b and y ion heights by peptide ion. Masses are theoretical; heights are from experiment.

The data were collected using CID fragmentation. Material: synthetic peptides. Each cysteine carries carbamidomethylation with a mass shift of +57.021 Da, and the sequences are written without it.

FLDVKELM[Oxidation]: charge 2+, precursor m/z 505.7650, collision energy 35
1. 166.053 (30) "y1"
2. 261.160 (260) "b2"
3. 279.137 (10) "y2"
4. 376.187 (110) "b3"
5. 408.180 (10) "y3"
6. 432.231 (10) "y7^2"
7. 475.255 (50) "b4"
8. 536.275 (120) "y4"
9. 635.343 (110) "y5"
10. 732.393 (30) "b6"
11. 750.370 (999) "y6"
12. 845.477 (80) "b7"
13. 863.454 (30) "y7"

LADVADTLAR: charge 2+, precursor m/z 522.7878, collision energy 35
1. 175.119 (20) "y1"
2. 185.128 (130) "b2"
3. 246.156 (80) "y2"
4. 300.155 (270) "b3"
5. 359.240 (100) "y3"
6. 373.214 (10) "y7^2"
7. 399.224 (300) "b4"
8. 430.727 (40) "y8^2"
9. 460.288 (130) "y4"
10. 466.246 (40) "y9^2"
11. 470.261 (200) "b5"
12. 575.315 (430) "y5"
13. 585.288 (70) "b6"
14. 646.352 (999) "y6"
15. 686.336 (90) "b7"
16. 745.420 (180) "y7"
17. 799.420 (80) "b8"
18. 860.447 (639) "y8"
19. 870.457 (30) "b9"
20. 931.484 (70) "y9"

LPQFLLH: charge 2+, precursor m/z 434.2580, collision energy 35
1. 156.077 (100) "y1"
2. 211.144 (40) "b2"
3. 269.161 (40) "y2"
4. 329.190 (50) "y5^2"
5. 339.203 (20) "b3"
6. 377.716 (999) "y6^2"
7. 382.245 (50) "y3"
8. 529.313 (100) "y4"
9. 599.355 (30) "b5"
10. 657.372 (110) "y5"
11. 712.439 (90) "b6"
12. 754.425 (60) "y6"

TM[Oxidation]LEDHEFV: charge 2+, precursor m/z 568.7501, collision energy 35
1. 249.090 (190) "b2"
2. 265.155 (70) "y2"
3. 266.132 (20) "y4^2"
4. 362.174 (50) "b3"
5. 372.155 (20) "b6^2"
6. 394.197 (20) "y3"
7. 436.676 (220) "b7^2"
8. 444.709 (20) "y7^2"
9. 491.217 (80) "b4"
10. 510.211 (999) "b8^2"
11. 518.226 (20) "y8^2"
12. 531.256 (30) "y4"
13. 606.244 (30) "b5"
14. 646.283 (60) "y5"
15. 743.303 (50) "b6"
16. 775.326 (120) "y6"
17. 872.345 (170) "b7"
18. 888.410 (400) "y7"
19. 1019.414 (140) "b8"

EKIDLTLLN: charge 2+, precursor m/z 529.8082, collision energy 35
1. 243.632 (21) "b4^2"
2. 246.145 (389) "y2"
3. 258.145 (32) "b2"
4. 359.229 (442) "y3"
5. 371.229 (105) "b3"
6. 407.239 (105) "b7^2"
7. 460.277 (999) "y4"
8. 463.781 (326) "b8^2"
9. 486.256 (158) "b4"
10. 573.361 (137) "y5"
11. 599.340 (389) "b5"
12. 688.388 (105) "y6"
13. 700.388 (263) "b6"
14. 801.472 (179) "y7"
15. 813.472 (442) "b7"
16. 926.556 (988) "b8"

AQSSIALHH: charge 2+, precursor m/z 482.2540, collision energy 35
1. 156.077 (80) "y1"
2. 200.103 (320) "b2"
3. 239.132 (30) "y4^2"
4. 287.135 (90) "b3"
5. 293.136 (90) "y2"
6. 295.674 (20) "y5^2"
7. 339.190 (30) "y6^2"
8. 374.167 (150) "b4"
9. 382.706 (90) "y7^2"
10. 404.719 (10) "b8^2"
11. 406.220 (130) "y3"
12. 446.735 (90) "y8^2"
13. 477.257 (50) "y4"
14. 558.288 (30) "b6"
15. 590.341 (150) "y5"
16. 671.372 (20) "b7"
17. 677.373 (280) "y6"
18. 764.405 (999) "y7"
19. 808.431 (110) "b8"

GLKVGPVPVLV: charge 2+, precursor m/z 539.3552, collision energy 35
1. 228.152 (10) "b5^2"
2. 231.170 (90) "y2"
3. 299.208 (40) "b3"
4. 374.739 (10) "b8^2"
5. 398.276 (60) "b4"
6. 424.274 (70) "b9^2"
7. 427.292 (440) "y4"
8. 454.302 (90) "y9^2"
9. 455.298 (60) "b5"
10. 480.816 (999) "b10^2"
11. 510.844 (30) "y10^2"
12. 623.413 (60) "y6"
13. 651.419 (470) "b7"
14. 680.434 (70) "y7"
15. 779.503 (200) "y8"
16. 847.540 (270) "b9"
17. 907.598 (70) "y9"
18. 960.624 (50) "b10"

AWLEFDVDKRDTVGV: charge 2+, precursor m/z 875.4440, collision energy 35
1. 258.124 (90) "b2"
2. 371.208 (90) "b3"
3. 387.727 (30) "y7^2"
4. 445.241 (40) "y8^2"
5. 494.775 (10) "y9^2"
6. 500.250 (100) "b4"
7. 552.288 (20) "y10^2"
8. 625.822 (180) "y11^2"
9. 630.822 (30) "b10^2"
10. 646.352 (180) "y6"
11. 647.319 (110) "b5"
12. 688.336 (80) "b11^2"
13. 690.344 (140) "y12^2"
14. 738.859 (90) "b12^2"
15. 746.886 (519) "y13^2"
16. 762.346 (110) "b6"
17. 774.447 (999) "y7"
18. 788.394 (220) "b13^2"
19. 816.904 (120) "b14^2"
20. 839.925 (100) "y14^2"
21. 861.414 (70) "b7"
22. 889.474 (210) "y8"
23. 976.441 (130) "b8"
24. 988.542 (300) "y9"
25. 1103.569 (290) "y10"
26. 1104.536 (120) "b9"
27. 1250.638 (290) "y11"
28. 1260.637 (50) "b10"
29. 1375.664 (60) "b11"
30. 1379.680 (160) "y12"
31. 1492.764 (70) "y13"

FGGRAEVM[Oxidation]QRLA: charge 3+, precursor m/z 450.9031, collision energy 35
1. 203.139 (10) "y2"
2. 205.097 (70) "b2"
3. 309.653 (40) "b6^2"
4. 317.671 (150) "y5^2"
5. 359.240 (230) "y3"
6. 367.205 (140) "y6^2"
7. 418.220 (20) "b4"
8. 432.705 (130) "b8^2"
9. 487.299 (350) "y4"
10. 489.257 (20) "b5"
11. 496.735 (30) "b9^2"
12. 545.295 (20) "y9^2"
13. 573.806 (809) "y10^2"
14. 574.785 (220) "b10^2"
15. 602.317 (999) "y11^2"
16. 618.299 (130) "b6"
17. 631.327 (250) "b11^2"
18. 634.334 (190) "y5"
19. 717.368 (140) "b7"
20. 733.403 (30) "y6"

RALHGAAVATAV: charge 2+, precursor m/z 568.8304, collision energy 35
1. 189.123 (29) "y2"
2. 290.171 (59) "y3"
3. 339.196 (88) "b7^2"
4. 341.230 (29) "b3"
5. 361.208 (88) "y4"
6. 388.730 (264) "b8^2"
7. 424.248 (588) "b9^2"
8. 460.277 (88) "y5"
9. 474.772 (999) "b10^2"
10. 478.288 (147) "b4"
11. 490.780 (88) "y11^2"
12. 510.291 (881) "b11^2"
13. 531.314 (29) "y6"
14. 606.347 (59) "b6"
15. 659.372 (29) "y8"
16. 677.384 (147) "b7"
17. 776.453 (353) "b8"
18. 796.431 (29) "y9"
19. 847.490 (294) "b9"
20. 948.537 (59) "b10"

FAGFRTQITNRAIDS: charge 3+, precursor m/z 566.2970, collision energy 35
1. 219.113 (82) "b2"
2. 221.077 (31) "y2"
3. 334.161 (10) "y3"
4. 388.698 (21) "y7^2"
5. 405.198 (31) "y4"
6. 423.203 (21) "b4"
7. 461.251 (51) "b8^2"
8. 511.775 (10) "b9^2"
9. 637.844 (31) "y11^2"
10. 646.847 (21) "b11^2"
11. 675.342 (31) "y6"
12. 682.365 (51) "b12^2"
13. 711.378 (41) "y12^2"
14. 738.907 (175) "b13^2"
15. 739.889 (999) "y13^2"
16. 775.408 (206) "y14^2"
17. 776.390 (134) "y7"
18. 796.421 (247) "b14^2"
19. 808.410 (21) "b7"
20. 889.474 (21) "y8"

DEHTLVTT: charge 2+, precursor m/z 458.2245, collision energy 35
1. 221.113 (420) "y2"
2. 320.182 (50) "y3"
3. 382.136 (20) "b3"
4. 398.695 (260) "b7^2"
5. 596.267 (130) "b5"
6. 695.336 (999) "b6"
7. 796.384 (649) "b7"

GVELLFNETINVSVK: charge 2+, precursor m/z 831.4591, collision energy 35
1. 246.181 (31) "y2"
2. 286.140 (62) "b3"
3. 333.213 (437) "y3"
4. 399.224 (187) "b4"
5. 432.282 (156) "y4"
6. 512.308 (219) "b5"
7. 546.325 (656) "y5"
8. 659.409 (562) "y6"
9. 688.893 (125) "y12^2"
10. 753.414 (125) "y13^2"
11. 760.456 (312) "y7"
12. 773.419 (250) "b7"
13. 802.948 (406) "y14^2"
14. 889.499 (281) "y8"
15. 902.462 (187) "b8"
16. 1003.542 (749) "y9"
17. 1116.594 (281) "b10"
18. 1150.610 (999) "y10"
19. 1230.636 (156) "b11"
20. 1263.694 (250) "y11"
21. 1329.705 (874) "b12"
22. 1416.737 (156) "b13"
23. 1515.805 (156) "b14"

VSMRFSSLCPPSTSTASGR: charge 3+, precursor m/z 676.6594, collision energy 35
1. 246.132 (10) "y5^2"
2. 383.688 (20) "y8^2"
3. 390.210 (30) "y4"
4. 398.195 (10) "b7^2"
5. 432.215 (50) "y9^2"
6. 454.737 (30) "b8^2"
7. 474.249 (40) "b4"
8. 480.741 (999) "y10^2"
9. 491.257 (20) "y5"
10. 534.752 (150) "b9^2"
11. 560.756 (120) "y11^2"
12. 578.289 (70) "y6"
13. 583.278 (70) "b10^2"
14. 617.298 (20) "y12^2"
15. 621.318 (20) "b5"
16. 631.805 (90) "b11^2"
17. 660.814 (70) "y13^2"
18. 704.330 (10) "y14^2"
19. 708.350 (40) "b6"
20. 725.844 (50) "b13^2"
21. 766.369 (30) "y8"
22. 769.361 (20) "b14^2"
23. 777.865 (30) "y15^2"
24. 795.382 (20) "b7"
25. 819.884 (20) "b15^2"
26. 855.915 (10) "y16^2"
27. 863.422 (80) "y9"
28. 898.919 (20) "b17^2"
29. 908.466 (230) "b8"
30. 921.435 (30) "y17^2"
31. 927.430 (20) "b18^2"
32. 960.474 (280) "y10"
33. 964.951 (10) "y18^2"
34. 1068.496 (360) "b9"
35. 1120.505 (20) "y11"